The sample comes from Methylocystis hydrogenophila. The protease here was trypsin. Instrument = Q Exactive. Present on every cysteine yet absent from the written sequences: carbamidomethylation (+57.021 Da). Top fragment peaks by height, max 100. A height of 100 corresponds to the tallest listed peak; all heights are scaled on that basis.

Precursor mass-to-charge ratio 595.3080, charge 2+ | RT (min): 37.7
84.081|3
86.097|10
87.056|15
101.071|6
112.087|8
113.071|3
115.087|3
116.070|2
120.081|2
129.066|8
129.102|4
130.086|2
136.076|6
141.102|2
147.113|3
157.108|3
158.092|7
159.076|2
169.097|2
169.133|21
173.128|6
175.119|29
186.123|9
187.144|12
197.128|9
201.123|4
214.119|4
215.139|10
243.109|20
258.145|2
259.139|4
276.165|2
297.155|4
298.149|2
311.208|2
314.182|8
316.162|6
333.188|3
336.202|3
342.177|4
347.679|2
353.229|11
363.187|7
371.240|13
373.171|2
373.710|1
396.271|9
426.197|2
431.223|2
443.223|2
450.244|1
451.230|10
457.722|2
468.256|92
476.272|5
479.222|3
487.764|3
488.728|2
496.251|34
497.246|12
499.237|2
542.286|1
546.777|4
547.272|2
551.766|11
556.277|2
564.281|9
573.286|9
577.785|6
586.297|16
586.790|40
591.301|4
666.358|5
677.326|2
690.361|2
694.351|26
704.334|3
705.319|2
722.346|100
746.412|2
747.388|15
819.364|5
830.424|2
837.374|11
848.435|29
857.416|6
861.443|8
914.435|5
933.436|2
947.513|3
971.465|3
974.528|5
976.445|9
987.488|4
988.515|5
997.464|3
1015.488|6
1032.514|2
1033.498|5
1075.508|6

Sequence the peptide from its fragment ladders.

The precursor m/z of 595.3080 at charge 2+ translates to a neutral mass of 1188.601 Da.

y ladder as read from the C-terminus, with water plus a proton (19.018) as the base:
y1 175.119: +156.101 = R
y2 276.165: +101.046 = T
y3 333.188: +57.023 = G
y4 496.251: +163.063 = Y
y6 722.346: +226.095 = a gap that could be E + P
y7 837.374: +115.028 = D
Delta mass, final y ion to intact peptide (MH+): 352.23 = residues not identified by this step

In the b series, reading runs from the N-terminus and begins at a proton (1.007):
b2 197.128: +196.121 = a gap that could be P + V
b3 353.229: +156.101 = R
b4 468.256: +115.027 = D
b6 694.351: +226.095 = a gap that could be E + P
b7 857.416: +163.065 = Y
b8 914.435: +57.019 = G
b9 1015.488: +101.053 = T
The gap from the last b ion to the whole peptide (MH+, less water) is 156.11, which corresponds to R

Putting the steps together: [gap 196.121]RD[gap 226.095]YGTR. This is not a full sequence.

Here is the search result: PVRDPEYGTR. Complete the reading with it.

The gap of 196.121 is PV, calculated 196.121.
The gap of 226.095 is PE, calculated 226.095.
The whole peptide comes to 1188.589 Da, against 1188.601 measured.

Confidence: 90%
Fragment matches: 175.119 y1 | 276.165 y2 | 333.188 y3 | 496.251 y4 | 722.346 y6 | 837.374 y7 | 546.777 y9^2 | 197.128 b2 | 353.229 b3 | 468.256 b4 | 694.351 b6 | 347.679 b6^2 | 857.416 b7 | 914.435 b8 | 457.722 b8^2 | 1015.488 b9 | 157.108 y1-H2O | 158.092 y1-NH3 | 259.139 y2-NH3 | 316.162 y3-NH3 | 479.222 y4-NH3 | 704.334 y6-H2O | 705.319 y6-NH3 | 819.364 y7-H2O | 976.445 y8-NH3 | 488.728 y8-NH3^2 | 1075.508 y9-NH3 | 336.202 b3-NH3 | 450.244 b4-H2O | 451.230 b4-NH3 | 677.326 b6-NH3 | 997.464 b9-H2O | 499.237 b9-H2O^2 | 169.133 a2 | 666.358 a6 | 987.488 a9 | 586.297 parent-H2O^2 | 586.790 parent-NH3^2 | 159.076 int GT | 112.087 imm. R-NH3 | 136.076 imm. Y